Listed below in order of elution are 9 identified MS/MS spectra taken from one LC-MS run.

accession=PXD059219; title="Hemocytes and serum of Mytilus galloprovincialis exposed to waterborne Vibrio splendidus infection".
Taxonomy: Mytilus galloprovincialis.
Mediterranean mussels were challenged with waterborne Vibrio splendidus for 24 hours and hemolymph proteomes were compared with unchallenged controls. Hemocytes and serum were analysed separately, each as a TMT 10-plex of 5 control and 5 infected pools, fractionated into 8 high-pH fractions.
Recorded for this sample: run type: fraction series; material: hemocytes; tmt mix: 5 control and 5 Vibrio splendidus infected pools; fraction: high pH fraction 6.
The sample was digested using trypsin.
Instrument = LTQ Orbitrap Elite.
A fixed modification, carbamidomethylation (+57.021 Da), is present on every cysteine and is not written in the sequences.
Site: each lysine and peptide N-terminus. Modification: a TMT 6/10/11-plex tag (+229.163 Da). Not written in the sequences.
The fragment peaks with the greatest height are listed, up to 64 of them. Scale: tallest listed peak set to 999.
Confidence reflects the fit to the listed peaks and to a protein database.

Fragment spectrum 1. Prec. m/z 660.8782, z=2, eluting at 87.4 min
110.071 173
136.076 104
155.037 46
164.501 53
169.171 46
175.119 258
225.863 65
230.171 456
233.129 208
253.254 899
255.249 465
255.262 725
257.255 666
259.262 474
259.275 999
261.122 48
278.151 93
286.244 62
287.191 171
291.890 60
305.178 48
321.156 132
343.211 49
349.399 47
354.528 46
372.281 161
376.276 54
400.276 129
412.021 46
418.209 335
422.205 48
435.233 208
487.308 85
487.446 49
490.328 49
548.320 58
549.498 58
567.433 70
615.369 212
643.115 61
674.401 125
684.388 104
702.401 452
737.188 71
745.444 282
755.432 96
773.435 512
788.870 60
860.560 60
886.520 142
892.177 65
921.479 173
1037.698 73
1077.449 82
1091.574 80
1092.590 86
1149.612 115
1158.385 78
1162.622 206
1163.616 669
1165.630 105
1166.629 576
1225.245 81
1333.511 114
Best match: GISQSALPYR [99%]
Assigned peaks:
110.071 173 ?
136.076 104 imm(Y)
155.037 46 ?
164.501 53 ?
169.171 46 ?
175.119 258 y1
225.863 65 ?
230.171 456 tag ion
233.129 208 ?
253.254 899 ?
255.249 465 ?
255.262 725 ?
257.255 666 ?
259.262 474 ?
259.275 999 ?
261.122 48 ?
278.151 93 ?
286.244 62 ?
287.191 171 b1
291.890 60 ?
305.178 48 ?
321.156 132 y2-NH3
343.211 49 ?
349.399 47 ?
354.528 46 ?
372.281 161 a2
376.276 54 ?
400.276 129 b2
412.021 46 ?
418.209 335 y3-NH3
422.205 48 ?
435.233 208 y3
487.308 85 b3
487.446 49 ?
490.328 49 ?
548.320 58 y4
549.498 58 ?
567.433 70 ?
615.369 212 b4
643.115 61 ?
674.401 125 a5
684.388 104 b5-H2O
702.401 452 b5
737.188 71 ?
745.444 282 a6
755.432 96 b6-H2O
773.435 512 b6
788.870 60 ?
860.560 60 ?
886.520 142 b7
892.177 65 ?
921.479 173 y8
1037.698 73 ?
1077.449 82 ?
1091.574 80 ?
1092.590 86 ?
1149.612 115 ?
1158.385 78 ?
1162.622 206 ?
1163.616 669 ?
1165.630 105 ?
1166.629 576 ?
1225.245 81 ?
1333.511 114 ?

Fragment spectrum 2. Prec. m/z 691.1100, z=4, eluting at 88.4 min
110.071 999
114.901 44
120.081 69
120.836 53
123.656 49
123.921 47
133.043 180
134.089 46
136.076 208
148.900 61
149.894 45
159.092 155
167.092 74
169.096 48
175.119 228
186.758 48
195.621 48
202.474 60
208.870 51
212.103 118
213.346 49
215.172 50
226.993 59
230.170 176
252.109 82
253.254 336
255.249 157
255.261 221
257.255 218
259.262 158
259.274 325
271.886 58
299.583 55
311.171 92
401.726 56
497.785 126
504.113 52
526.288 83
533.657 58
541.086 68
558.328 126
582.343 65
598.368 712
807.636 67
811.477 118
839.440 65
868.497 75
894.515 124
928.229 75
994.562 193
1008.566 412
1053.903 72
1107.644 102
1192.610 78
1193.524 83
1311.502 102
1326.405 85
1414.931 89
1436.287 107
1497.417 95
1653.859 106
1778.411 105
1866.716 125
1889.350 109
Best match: KYEDICPSTHNM(+15.99)NVPNVIR [90%]
Assigned peaks:
110.071 999 imm(H)
114.901 44 ?
120.081 69 ?
120.836 53 ?
123.656 49 ?
123.921 47 ?
133.043 180 imm(C(cam))
134.089 46 ?
136.076 208 imm(Y)
148.900 61 ?
149.894 45 ?
159.092 155 ?
167.092 74 ?
169.096 48 ?
175.119 228 y1
186.758 48 ?
195.621 48 ?
202.474 60 ?
208.870 51 ?
212.103 118 ?
213.346 49 ?
215.172 50 ?
226.993 59 ?
230.170 176 tag ion
252.109 82 ?
253.254 336 ?
255.249 157 ?
255.261 221 ?
257.255 218 ?
259.262 158 ?
259.274 325 ?
271.886 58 ?
299.583 55 ?
311.171 92 int(NVP)
401.726 56 ?
497.785 126 b4++
504.113 52 ?
526.288 83 ?
533.657 58 ?
541.086 68 ?
558.328 126 ?
582.343 65 ?
598.368 712 y5
807.636 67 ?
811.477 118 y7
839.440 65 ?
868.497 75 ?
894.515 124 y8-CH4SO
928.229 75 ?
994.562 193 b4
1008.566 412 ?
1053.903 72 ?
1107.644 102 b5
1192.610 78 ?
1193.524 83 ?
1311.502 102 ?
1326.405 85 ?
1414.931 89 ?
1436.287 107 ?
1497.417 95 ?
1653.859 106 ?
1778.411 105 ?
1866.716 125 ?
1889.350 109 ?

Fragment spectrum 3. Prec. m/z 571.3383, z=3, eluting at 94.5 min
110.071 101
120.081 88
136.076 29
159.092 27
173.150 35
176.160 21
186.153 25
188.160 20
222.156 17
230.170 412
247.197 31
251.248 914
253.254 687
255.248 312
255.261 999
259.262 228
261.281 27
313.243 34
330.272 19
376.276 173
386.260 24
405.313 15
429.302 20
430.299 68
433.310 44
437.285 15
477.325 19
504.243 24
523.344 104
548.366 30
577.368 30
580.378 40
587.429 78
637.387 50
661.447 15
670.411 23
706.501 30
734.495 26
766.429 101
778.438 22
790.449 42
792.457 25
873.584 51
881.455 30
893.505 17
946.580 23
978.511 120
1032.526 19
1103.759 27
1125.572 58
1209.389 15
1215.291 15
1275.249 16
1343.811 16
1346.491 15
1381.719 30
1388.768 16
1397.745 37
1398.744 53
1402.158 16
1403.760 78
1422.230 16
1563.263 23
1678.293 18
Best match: KFPDENFK [99%]
Assigned peaks:
110.071 101 ?
120.081 88 imm(F)
136.076 29 ?
159.092 27 ?
173.150 35 ?
176.160 21 ?
186.153 25 ?
188.160 20 ?
222.156 17 ?
230.170 412 tag ion
247.197 31 ?
251.248 914 ?
253.254 687 ?
255.248 312 ?
255.261 999 ?
259.262 228 ?
261.281 27 ?
313.243 34 ?
330.272 19 ?
376.276 173 y1
386.260 24 ?
405.313 15 ?
429.302 20 ?
430.299 68 ?
433.310 44 ?
437.285 15 ?
477.325 19 ?
504.243 24 ?
523.344 104 y2
548.366 30 ?
577.368 30 ?
580.378 40 ?
587.429 78 b1
637.387 50 y3
661.447 15 ?
670.411 23 ?
706.501 30 a2
734.495 26 b2
766.429 101 y4
778.438 22 ?
790.449 42 ?
792.457 25 ?
873.584 51 ?
881.455 30 y5
893.505 17 ?
946.580 23 b4
978.511 120 y6
1032.526 19 ?
1103.759 27 ?
1125.572 58 y7
1209.389 15 ?
1215.291 15 ?
1275.249 16 ?
1343.811 16 ?
1346.491 15 ?
1381.719 30 ?
1388.768 16 ?
1397.745 37 ?
1398.744 53 ?
1402.158 16 ?
1403.760 78 ?
1422.230 16 ?
1563.263 23 ?
1678.293 18 ?

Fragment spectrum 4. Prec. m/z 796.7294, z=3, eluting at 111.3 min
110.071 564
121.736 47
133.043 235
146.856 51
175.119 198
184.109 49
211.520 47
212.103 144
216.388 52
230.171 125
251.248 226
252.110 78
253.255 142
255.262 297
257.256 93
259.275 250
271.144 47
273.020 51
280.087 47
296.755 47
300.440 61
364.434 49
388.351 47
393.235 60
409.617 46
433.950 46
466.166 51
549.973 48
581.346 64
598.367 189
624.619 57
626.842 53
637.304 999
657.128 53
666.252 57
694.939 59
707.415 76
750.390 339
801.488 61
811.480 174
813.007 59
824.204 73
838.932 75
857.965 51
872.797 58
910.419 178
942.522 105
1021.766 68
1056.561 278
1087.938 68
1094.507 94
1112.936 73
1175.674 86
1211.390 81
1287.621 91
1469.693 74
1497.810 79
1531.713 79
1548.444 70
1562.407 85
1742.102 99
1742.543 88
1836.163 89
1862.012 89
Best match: YEDICPSTHNMNVPNVIR [99%]
Assigned peaks:
110.071 564 imm(H)
121.736 47 ?
133.043 235 imm(C(cam))
146.856 51 ?
175.119 198 y1
184.109 49 int(PN-CO)
211.520 47 ?
212.103 144 int(PN)
216.388 52 ?
230.171 125 tag ion
251.248 226 ?
252.110 78 int(HN)
253.255 142 ?
255.262 297 ?
257.256 93 ?
259.275 250 ?
271.144 47 ?
273.020 51 ?
280.087 47 ?
296.755 47 ?
300.440 61 ?
364.434 49 ?
388.351 47 ?
393.235 60 b1
409.617 46 ?
433.950 46 ?
466.166 51 ?
549.973 48 ?
581.346 64 y5-NH3
598.367 189 y5
624.619 57 ?
626.842 53 ?
637.304 999 b3
657.128 53 ?
666.252 57 ?
694.939 59 ?
707.415 76 ?
750.390 339 b4
801.488 61 ?
811.480 174 y7
813.007 59 ?
824.204 73 ?
838.932 75 ?
857.965 51 ?
872.797 58 ?
910.419 178 b5
942.522 105 y8
1021.766 68 ?
1056.561 278 y9
1087.938 68 ?
1094.507 94 b7
1112.936 73 ?
1175.674 86 ?
1211.390 81 ?
1287.621 91 ?
1469.693 74 ?
1497.810 79 ?
1531.713 79 ?
1548.444 70 ?
1562.407 85 ?
1742.102 99 ?
1742.543 88 ?
1836.163 89 ?
1862.012 89 ?

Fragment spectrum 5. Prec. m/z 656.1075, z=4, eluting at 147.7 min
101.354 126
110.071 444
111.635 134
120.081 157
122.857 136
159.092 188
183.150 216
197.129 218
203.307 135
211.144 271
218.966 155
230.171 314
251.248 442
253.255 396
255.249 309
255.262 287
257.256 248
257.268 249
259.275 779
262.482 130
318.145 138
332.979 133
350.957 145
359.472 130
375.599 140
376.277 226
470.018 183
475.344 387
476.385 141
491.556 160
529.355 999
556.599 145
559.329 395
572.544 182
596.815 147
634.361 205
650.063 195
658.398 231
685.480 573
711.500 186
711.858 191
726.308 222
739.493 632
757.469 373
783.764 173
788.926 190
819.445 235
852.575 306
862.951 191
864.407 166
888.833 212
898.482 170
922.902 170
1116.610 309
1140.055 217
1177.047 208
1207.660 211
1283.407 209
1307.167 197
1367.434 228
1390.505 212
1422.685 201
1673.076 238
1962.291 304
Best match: DLTVVSNASCTTNCLAPLVK [90%]
Assigned peaks:
101.354 126 ?
110.071 444 ?
111.635 134 ?
120.081 157 ?
122.857 136 ?
159.092 188 ?
183.150 216 ?
197.129 218 ?
203.307 135 ?
211.144 271 ?
218.966 155 ?
230.171 314 tag ion
251.248 442 ?
253.255 396 ?
255.249 309 ?
255.262 287 ?
257.256 248 ?
257.268 249 ?
259.275 779 ?
262.482 130 ?
318.145 138 ?
332.979 133 ?
350.957 145 ?
359.472 130 ?
375.599 140 ?
376.277 226 y1
470.018 183 ?
475.344 387 y2
476.385 141 ?
491.556 160 ?
529.355 999 ?
556.599 145 ?
559.329 395 b3
572.544 182 ?
596.815 147 ?
634.361 205 ?
650.063 195 ?
658.398 231 b4
685.480 573 y4
711.500 186 ?
711.858 191 ?
726.308 222 ?
739.493 632 y5-NH3
757.469 373 b5
783.764 173 ?
788.926 190 ?
819.445 235 ?
852.575 306 y6-NH3
862.951 191 ?
864.407 166 ?
888.833 212 ?
898.482 170 ?
922.902 170 ?
1116.610 309 b9
1140.055 217 ?
1177.047 208 ?
1207.660 211 ?
1283.407 209 ?
1307.167 197 ?
1367.434 228 ?
1390.505 212 ?
1422.685 201 ?
1673.076 238 ?
1962.291 304 ?

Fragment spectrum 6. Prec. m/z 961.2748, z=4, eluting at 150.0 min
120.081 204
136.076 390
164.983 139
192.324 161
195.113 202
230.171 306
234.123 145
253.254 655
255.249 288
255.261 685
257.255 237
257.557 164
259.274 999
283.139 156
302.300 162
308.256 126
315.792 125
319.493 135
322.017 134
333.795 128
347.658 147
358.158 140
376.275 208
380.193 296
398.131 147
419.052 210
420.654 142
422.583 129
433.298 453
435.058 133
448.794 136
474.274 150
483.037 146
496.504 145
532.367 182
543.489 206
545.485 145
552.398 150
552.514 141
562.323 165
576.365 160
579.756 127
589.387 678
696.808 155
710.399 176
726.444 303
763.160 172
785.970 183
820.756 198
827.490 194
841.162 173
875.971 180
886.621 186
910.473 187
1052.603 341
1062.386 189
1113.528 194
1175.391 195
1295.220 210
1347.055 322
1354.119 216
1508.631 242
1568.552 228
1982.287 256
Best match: KQTLEDAYSPPANFLEIDIADPQTHGVGK [85%]
Assigned peaks:
120.081 204 imm(F)
136.076 390 imm(Y)
164.983 139 ?
192.324 161 ?
195.113 202 ?
230.171 306 tag ion
234.123 145 ?
253.254 655 ?
255.249 288 ?
255.261 685 ?
257.255 237 ?
257.557 164 ?
259.274 999 ?
283.139 156 int(PAN)
302.300 162 ?
308.256 126 ?
315.792 125 ?
319.493 135 ?
322.017 134 ?
333.795 128 ?
347.658 147 ?
358.158 140 int(LED)
376.275 208 y1
380.193 296 int(PPAN)
398.131 147 ?
419.052 210 ?
420.654 142 ?
422.583 129 ?
433.298 453 y2
435.058 133 ?
448.794 136 ?
474.274 150 ?
483.037 146 ?
496.504 145 ?
532.367 182 y3
543.489 206 ?
545.485 145 ?
552.398 150 ?
552.514 141 ?
562.323 165 ?
576.365 160 ?
579.756 127 ?
589.387 678 y4
696.808 155 ?
710.399 176 ?
726.444 303 y5
763.160 172 ?
785.970 183 ?
820.756 198 ?
827.490 194 y6
841.162 173 ?
875.971 180 ?
886.621 186 ?
910.473 187 ?
1052.603 341 y8
1062.386 189 ?
1113.528 194 ?
1175.391 195 ?
1295.220 210 ?
1347.055 322 ?
1354.119 216 ?
1508.631 242 ?
1568.552 228 ?
1982.287 256 ?

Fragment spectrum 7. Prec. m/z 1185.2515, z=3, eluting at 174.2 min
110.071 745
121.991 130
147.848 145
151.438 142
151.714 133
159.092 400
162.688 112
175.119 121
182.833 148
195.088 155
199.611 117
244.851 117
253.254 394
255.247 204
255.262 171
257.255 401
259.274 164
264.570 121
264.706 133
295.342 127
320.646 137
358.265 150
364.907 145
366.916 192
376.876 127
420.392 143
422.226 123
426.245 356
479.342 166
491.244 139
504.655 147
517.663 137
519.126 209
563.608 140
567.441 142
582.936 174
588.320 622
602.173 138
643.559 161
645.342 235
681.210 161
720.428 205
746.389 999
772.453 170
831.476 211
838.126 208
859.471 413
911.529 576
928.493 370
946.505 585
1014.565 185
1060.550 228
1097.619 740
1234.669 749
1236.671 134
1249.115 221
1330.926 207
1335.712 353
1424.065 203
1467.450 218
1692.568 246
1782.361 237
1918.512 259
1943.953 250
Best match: GVSDGTISWGLENDDDNTLTHWTGTIIGPPR [90%]
Assigned peaks:
110.071 745 imm(H)
121.991 130 ?
147.848 145 ?
151.438 142 ?
151.714 133 ?
159.092 400 imm(W)
162.688 112 ?
175.119 121 y1
182.833 148 ?
195.088 155 ?
199.611 117 ?
244.851 117 ?
253.254 394 ?
255.247 204 ?
255.262 171 ?
257.255 401 ?
259.274 164 ?
264.570 121 ?
264.706 133 ?
295.342 127 ?
320.646 137 ?
358.265 150 a2
364.907 145 ?
366.916 192 ?
376.876 127 ?
420.392 143 ?
422.226 123 ?
426.245 356 y4
479.342 166 ?
491.244 139 ?
504.655 147 ?
517.663 137 ?
519.126 209 ?
563.608 140 ?
567.441 142 ?
582.936 174 ?
588.320 622 b4
602.173 138 ?
643.559 161 ?
645.342 235 b5
681.210 161 ?
720.428 205 ?
746.389 999 b6
772.453 170 ?
831.476 211 a7
838.126 208 ?
859.471 413 b7
911.529 576 y9
928.493 370 b8-H2O
946.505 585 b8
1014.565 185 ?
1060.550 228 ?
1097.619 740 y10
1234.669 749 y11
1236.671 134 ?
1249.115 221 ?
1330.926 207 ?
1335.712 353 y12
1424.065 203 ?
1467.450 218 ?
1692.568 246 ?
1782.361 237 ?
1918.512 259 ?
1943.953 250 ?

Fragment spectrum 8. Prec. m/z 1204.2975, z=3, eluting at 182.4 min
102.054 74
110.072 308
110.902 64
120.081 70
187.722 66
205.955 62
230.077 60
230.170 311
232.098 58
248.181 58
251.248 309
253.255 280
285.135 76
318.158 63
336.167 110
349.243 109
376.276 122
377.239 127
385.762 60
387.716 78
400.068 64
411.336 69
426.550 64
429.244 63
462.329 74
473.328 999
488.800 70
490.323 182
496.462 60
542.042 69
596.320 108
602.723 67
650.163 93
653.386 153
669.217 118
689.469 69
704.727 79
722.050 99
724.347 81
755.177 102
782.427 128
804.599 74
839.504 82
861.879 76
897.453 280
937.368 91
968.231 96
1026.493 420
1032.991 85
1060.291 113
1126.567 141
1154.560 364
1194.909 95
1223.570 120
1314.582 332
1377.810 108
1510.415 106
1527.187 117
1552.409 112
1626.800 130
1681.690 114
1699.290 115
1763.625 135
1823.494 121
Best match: FIYEDEQCVAFNDISAQAPTHFLVIPK [90%]
Assigned peaks:
102.054 74 imm(E)
110.072 308 imm(H)
110.902 64 ?
120.081 70 imm(F)
187.722 66 ?
205.955 62 ?
230.077 60 int(ND)
230.170 311 tag ion
232.098 58 ?
248.181 58 ?
251.248 309 ?
253.255 280 ?
285.135 76 int(HF)
318.158 63 int(PTH-H2O)
336.167 110 int(PTH)
349.243 109 a1
376.276 122 y1
377.239 127 b1
385.762 60 ?
387.716 78 ?
400.068 64 ?
411.336 69 ?
426.550 64 ?
429.244 63 ?
462.329 74 a2
473.328 999 y2
488.800 70 ?
490.323 182 b2
496.462 60 ?
542.042 69 ?
596.320 108 int(PTHFL)
602.723 67 ?
650.163 93 ?
653.386 153 b3
669.217 118 ?
689.469 69 ?
704.727 79 ?
722.050 99 ?
724.347 81 ?
755.177 102 ?
782.427 128 b4
804.599 74 ?
839.504 82 ?
861.879 76 ?
897.453 280 b5
937.368 91 ?
968.231 96 ?
1026.493 420 b6
1032.991 85 ?
1060.291 113 ?
1126.567 141 a7
1154.560 364 b7
1194.909 95 ?
1223.570 120 ?
1314.582 332 b8
1377.810 108 ?
1510.415 106 ?
1527.187 117 ?
1552.409 112 ?
1626.800 130 ?
1681.690 114 ?
1699.290 115 ?
1763.625 135 ?
1823.494 121 ?

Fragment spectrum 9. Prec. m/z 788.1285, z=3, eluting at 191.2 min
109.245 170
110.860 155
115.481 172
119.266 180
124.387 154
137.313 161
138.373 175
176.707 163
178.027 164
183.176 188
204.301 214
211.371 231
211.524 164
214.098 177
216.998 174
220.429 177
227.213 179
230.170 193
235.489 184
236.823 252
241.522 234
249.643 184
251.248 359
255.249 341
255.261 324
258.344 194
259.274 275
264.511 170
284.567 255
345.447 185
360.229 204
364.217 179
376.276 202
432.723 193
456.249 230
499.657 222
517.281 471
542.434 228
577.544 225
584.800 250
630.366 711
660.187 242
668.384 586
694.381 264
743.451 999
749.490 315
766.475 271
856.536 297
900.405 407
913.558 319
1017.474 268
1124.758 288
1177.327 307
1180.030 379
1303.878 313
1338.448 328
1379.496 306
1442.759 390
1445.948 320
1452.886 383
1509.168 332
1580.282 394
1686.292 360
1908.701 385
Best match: GTELLLGVDALGLNVYEK [90%]
Assigned peaks:
109.245 170 ?
110.860 155 ?
115.481 172 ?
119.266 180 ?
124.387 154 ?
137.313 161 ?
138.373 175 ?
176.707 163 ?
178.027 164 ?
183.176 188 ?
204.301 214 ?
211.371 231 ?
211.524 164 ?
214.098 177 ?
216.998 174 ?
220.429 177 ?
227.213 179 ?
230.170 193 tag ion
235.489 184 ?
236.823 252 ?
241.522 234 ?
249.643 184 ?
251.248 359 ?
255.249 341 ?
255.261 324 ?
258.344 194 ?
259.274 275 ?
264.511 170 ?
284.567 255 ?
345.447 185 ?
360.229 204 ?
364.217 179 ?
376.276 202 y1
432.723 193 ?
456.249 230 ?
499.657 222 ?
517.281 471 b3
542.434 228 ?
577.544 225 ?
584.800 250 ?
630.366 711 b4
660.187 242 ?
668.384 586 y3
694.381 264 ?
743.451 999 b5
749.490 315 ?
766.475 271 ?
856.536 297 b6
900.405 407 ?
913.558 319 b7
1017.474 268 ?
1124.758 288 ?
1177.327 307 ?
1180.030 379 ?
1303.878 313 ?
1338.448 328 ?
1379.496 306 ?
1442.759 390 ?
1445.948 320 ?
1452.886 383 ?
1509.168 332 ?
1580.282 394 ?
1686.292 360 ?
1908.701 385 ?